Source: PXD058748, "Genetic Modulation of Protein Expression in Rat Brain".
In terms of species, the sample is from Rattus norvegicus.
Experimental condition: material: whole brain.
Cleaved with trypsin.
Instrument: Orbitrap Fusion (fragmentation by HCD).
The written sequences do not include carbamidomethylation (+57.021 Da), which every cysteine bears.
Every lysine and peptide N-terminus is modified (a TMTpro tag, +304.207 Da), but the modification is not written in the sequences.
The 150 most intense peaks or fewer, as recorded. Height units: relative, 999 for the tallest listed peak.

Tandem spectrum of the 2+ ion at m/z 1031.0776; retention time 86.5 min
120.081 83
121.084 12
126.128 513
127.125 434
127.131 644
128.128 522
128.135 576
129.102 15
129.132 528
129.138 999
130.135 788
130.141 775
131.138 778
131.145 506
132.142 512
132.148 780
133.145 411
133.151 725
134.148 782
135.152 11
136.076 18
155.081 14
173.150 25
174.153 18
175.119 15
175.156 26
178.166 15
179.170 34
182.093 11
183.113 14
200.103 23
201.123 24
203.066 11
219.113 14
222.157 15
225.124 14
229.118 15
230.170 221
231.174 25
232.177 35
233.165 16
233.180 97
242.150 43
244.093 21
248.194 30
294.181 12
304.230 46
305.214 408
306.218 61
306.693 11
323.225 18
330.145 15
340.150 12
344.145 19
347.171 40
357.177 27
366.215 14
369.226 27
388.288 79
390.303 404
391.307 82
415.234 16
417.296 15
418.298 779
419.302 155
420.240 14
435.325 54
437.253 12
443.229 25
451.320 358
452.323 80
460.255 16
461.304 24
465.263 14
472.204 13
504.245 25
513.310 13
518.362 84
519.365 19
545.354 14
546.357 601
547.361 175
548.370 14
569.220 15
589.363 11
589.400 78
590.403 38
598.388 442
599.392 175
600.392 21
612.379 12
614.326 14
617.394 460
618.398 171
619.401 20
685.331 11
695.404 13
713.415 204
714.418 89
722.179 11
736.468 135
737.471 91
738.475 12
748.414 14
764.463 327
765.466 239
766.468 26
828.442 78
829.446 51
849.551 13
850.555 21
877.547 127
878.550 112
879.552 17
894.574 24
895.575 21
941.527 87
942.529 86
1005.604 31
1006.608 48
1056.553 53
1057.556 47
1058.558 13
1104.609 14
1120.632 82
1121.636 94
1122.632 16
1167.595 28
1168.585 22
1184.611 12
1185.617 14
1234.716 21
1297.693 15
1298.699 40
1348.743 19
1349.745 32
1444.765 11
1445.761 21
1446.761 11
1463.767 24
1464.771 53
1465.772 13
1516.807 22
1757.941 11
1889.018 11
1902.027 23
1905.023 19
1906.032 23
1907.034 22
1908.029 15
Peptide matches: {"LQAFLQDLDDFK": 0.99}
PTMs: only the fixed ones
Calculated mass: 2060.1439 Da
Share of listed intensity explained: 91%
Bonds covered: 11 of 11
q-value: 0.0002
Neutral mass: 2060.141 Da
Labelled peaks:
120.08  imm(F)
121.08  imm(F) M+1
126.13  reporter
127.13  reporter
127.13  reporter
128.13  reporter
128.14  reporter
129.13  reporter
129.14  reporter
130.14  reporter
130.14  reporter
131.14  reporter
131.15  reporter
132.14  reporter
132.15  reporter
133.15  reporter
133.15  reporter
134.15  reporter
135.15  reporter
200.10  int. QA
201.12  int. DL-CO
219.11  int. AF
229.12  int. DL
242.15  int. LQ
244.09  int. QD
305.21  whole tag
306.22  whole tag M+1
344.15  int. DLD
347.17  int. QAF
357.18  int. LQD
390.30  a1
391.31  a1 M+1
418.30  b1
419.30  b1 M+1
451.32  y1
452.32  y1 M+1
460.26  int. QAFL
472.20  int. QDLD
504.25  int. FLQD
518.36  a2
519.37  a2 M+1
546.36  b2
547.36  b2 M+1
589.40  a3
590.40  a3 M+1
598.39  y2
599.39  y2 M+1
600.39  y2 M+2
617.39  b3
618.40  b3 M+1
619.40  b3 M+2
695.40  y3-H2O
713.42  y3
714.42  y3 M+1
736.47  a4
737.47  a4 M+1
738.48  a4 M+2
764.46  b4
765.47  b4 M+1
766.47  b4 M+2
828.44  y4
829.45  y4 M+1
849.55  a5
877.55  b5
878.55  b5 M+1
879.55  b5 M+2
941.53  y5
942.53  y5 M+1
1005.60  b6
1056.55  y6
1057.56  y6 M+1
1058.56  y6 M+2
1120.63  b7
1121.64  b7 M+1
1122.63  b7 M+2
1167.60  y7-NH3
1184.61  y7
1185.62  y7 M+1
1297.69  y8
1348.74  b9
1444.77  y9
1445.76  b10-H2O
1446.76  b10-H2O M+1
1463.77  b10